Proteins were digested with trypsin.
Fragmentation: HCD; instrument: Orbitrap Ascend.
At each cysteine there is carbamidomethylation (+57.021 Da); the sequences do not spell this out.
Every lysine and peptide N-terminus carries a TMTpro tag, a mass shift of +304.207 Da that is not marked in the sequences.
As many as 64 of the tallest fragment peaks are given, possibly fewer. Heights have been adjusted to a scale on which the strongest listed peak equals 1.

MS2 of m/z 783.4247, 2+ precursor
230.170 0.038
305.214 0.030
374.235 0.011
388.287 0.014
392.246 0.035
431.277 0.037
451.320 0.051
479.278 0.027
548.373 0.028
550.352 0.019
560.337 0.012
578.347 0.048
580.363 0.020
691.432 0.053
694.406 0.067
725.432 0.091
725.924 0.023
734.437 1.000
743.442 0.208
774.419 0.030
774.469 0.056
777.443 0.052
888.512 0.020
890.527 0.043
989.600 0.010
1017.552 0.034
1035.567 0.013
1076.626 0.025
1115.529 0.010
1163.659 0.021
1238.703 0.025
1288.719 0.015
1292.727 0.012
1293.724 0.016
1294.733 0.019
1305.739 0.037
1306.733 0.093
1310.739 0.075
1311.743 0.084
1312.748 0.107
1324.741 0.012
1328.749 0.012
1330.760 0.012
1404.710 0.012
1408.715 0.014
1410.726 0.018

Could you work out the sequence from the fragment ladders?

The neutral mass is 1564.835 Da for the 2+ precursor at m/z 783.4247.

Stepping through the y ions from the C-terminus, beginning from water plus a proton (19.018):
y1 451.320: +432.302 = K(+304.21)
y2 580.363: +129.043 = E
y3 694.406: +114.043 = N
Between the last y ion and the whole peptide (MH+): 871.44 = residues not identified by this step

b series (read from the N-terminus; start 1.007, a proton):
b1 392.246: +391.239 = S with the terminal +304.21
b2 479.278: +87.032 = S
b3 578.347: +99.069 = V
b4 691.432: +113.085 = L/I
b ion 1115.529: +424.097 = residues not identified by this step
Last b ion to MH+ minus water: 432.30 = K(+304.21)

Given the precursor mass, the b ion at 691.432 and the y ion at 694.406 break bonds that are 181.01 apart: T(+79.97)

SSVLT(ph)NEK is the matched peptide, and its calculated mass is 1564.836 Da. These steps cannot tell L from I.

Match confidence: 0.99
Fragment annotation: 305.21 is whole tag; 392.25 is b(1); 451.32 is y(1); 479.28 is b(2); 550.35 is a(3); 560.34 is b(3)-18; 578.35 is b(3); 580.36 is y(2); 691.43 is b(4); 694.41 is y(3); 734.44 is prec-98^2; 774.42 is prec-18^2; 774.47 is b(5)-98; 777.44 is y(4)-98; 888.51 is b(6)-98; 890.53 is y(5)-98; 989.60 is y(6)-98; 1017.55 is b(7)-98; 1076.63 is y(7)-98; 1115.53 is b(7)